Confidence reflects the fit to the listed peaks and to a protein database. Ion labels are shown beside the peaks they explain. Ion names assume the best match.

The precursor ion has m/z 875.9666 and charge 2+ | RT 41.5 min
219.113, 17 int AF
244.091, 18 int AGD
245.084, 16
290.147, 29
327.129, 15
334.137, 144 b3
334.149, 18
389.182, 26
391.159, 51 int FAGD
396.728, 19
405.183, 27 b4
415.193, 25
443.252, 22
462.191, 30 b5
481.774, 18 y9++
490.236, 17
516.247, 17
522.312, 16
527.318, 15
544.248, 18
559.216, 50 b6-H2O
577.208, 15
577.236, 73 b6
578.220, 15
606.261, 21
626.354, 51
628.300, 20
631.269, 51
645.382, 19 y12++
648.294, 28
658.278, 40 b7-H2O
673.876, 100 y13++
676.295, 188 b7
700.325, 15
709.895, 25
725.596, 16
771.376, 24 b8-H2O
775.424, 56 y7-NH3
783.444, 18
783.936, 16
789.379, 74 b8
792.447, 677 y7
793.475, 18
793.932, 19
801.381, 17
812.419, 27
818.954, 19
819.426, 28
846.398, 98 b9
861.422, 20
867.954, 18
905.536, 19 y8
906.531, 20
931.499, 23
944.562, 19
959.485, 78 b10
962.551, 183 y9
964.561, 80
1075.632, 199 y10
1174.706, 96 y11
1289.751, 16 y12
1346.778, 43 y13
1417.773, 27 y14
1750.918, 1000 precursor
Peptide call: DAFAGDVIGIPNHGVLR 0.99
Modified residues: none | Monoisotopic mass: 1749.9162 Da | Precursor mass error: +1.4 ppm | Intensity explained: 80% | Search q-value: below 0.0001 | Source protein: Peptide chain release factor 3 (prfC, A0A0H3C769) | Organism: Caulobacter vibrioides | Precursor neutral mass: 1749.919 Da | Termini: one end was not made by the enzyme

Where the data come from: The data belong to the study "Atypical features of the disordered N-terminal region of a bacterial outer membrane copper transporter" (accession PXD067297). Species of origin: Caulobacter vibrioides NA1000. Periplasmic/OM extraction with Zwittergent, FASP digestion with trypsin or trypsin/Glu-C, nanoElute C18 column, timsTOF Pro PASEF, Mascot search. The proteins had been digested by trypsin. Instrument: timsTOF Pro.